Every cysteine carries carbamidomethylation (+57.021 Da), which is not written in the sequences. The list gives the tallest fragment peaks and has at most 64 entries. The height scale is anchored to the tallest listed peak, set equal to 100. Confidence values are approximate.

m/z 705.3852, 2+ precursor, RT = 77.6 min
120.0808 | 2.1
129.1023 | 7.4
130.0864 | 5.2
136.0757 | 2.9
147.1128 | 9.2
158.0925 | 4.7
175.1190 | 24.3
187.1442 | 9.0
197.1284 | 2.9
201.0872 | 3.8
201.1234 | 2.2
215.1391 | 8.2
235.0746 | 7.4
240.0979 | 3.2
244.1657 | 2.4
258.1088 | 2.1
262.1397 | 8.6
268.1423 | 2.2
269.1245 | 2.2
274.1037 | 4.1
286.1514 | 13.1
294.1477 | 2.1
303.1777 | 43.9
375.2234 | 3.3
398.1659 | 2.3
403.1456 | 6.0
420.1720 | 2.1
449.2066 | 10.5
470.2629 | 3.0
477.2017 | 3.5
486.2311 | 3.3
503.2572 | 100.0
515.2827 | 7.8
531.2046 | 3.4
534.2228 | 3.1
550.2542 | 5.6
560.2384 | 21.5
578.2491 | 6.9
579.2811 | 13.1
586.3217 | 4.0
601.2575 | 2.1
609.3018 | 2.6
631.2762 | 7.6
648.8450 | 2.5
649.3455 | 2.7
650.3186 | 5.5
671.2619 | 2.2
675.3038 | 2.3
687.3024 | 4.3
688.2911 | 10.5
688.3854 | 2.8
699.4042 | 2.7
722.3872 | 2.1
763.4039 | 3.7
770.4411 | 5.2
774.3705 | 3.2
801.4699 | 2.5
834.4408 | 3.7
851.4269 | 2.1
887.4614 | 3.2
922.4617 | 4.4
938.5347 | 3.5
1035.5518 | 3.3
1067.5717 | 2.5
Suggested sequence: LTQEHIEALLDK (99%)
Elemental formula: C62H104N16O21
Mass error: -0.2 ppm
Source protein: Serine/threonine-protein kinase B-raf (BRAF, P15056)
Location: 56-67
Residues whose order the peaks leave open: none
Peak identities: 129.1023 (y1-H2O); 130.0864 (y1-NH3); 147.1128 (y1); 187.1442 (a2); 197.1284 (b2-H2O); 215.1391 (b2); 262.1397 (y2); 375.2234 (y3); 609.3018 (b5); 648.8450 (y11^2+); 649.3455 (y11^2+ isotope); 688.3854 (y6); 722.3872 (b6); 801.4699 (y7); 851.4269 (b7); 922.4617 (b8); 938.5347 (y8); 1035.5518 (b9); 1067.5717 (y9)

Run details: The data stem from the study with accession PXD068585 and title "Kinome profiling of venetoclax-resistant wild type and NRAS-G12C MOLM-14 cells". Sample source (organism): Homo sapiens. Sample details: strain: MOLM-14; material: cells; genotype: NRAS G12C; extract: multiplexed kinase inhibitor bead enrichment. Enzymatic digestion was performed using trypsin. Fragmentation: HCD; instrument: Q Exactive HF.